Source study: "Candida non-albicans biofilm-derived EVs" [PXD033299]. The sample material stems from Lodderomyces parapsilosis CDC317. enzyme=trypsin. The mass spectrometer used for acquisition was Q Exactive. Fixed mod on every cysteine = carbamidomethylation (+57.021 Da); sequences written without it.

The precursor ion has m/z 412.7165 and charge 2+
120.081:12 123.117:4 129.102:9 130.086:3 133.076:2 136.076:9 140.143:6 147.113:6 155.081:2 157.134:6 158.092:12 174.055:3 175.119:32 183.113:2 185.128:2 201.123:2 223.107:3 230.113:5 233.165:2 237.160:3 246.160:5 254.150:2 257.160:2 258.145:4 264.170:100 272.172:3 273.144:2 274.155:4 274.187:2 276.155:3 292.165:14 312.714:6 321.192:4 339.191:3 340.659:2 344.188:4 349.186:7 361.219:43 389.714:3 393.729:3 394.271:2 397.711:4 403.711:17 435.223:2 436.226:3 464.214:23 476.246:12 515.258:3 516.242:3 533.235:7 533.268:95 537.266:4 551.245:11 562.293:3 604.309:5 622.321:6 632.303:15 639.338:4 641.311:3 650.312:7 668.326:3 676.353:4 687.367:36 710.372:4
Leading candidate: SQTFSVR [moderate]
Precursor neutral mass: 823.418 Da
Matched peaks:
imm. F	120.081
y1-NH3	158.092
y1	175.119
y2-NH3	257.160
y2	274.187
y3-NH3	344.188
y3	361.219
parent-H2O++	403.711
internal TFSV	435.223
b4	464.214
b5-H2O	533.235
b5	551.245
a6	622.321
b6-H2O	632.303
b6	650.312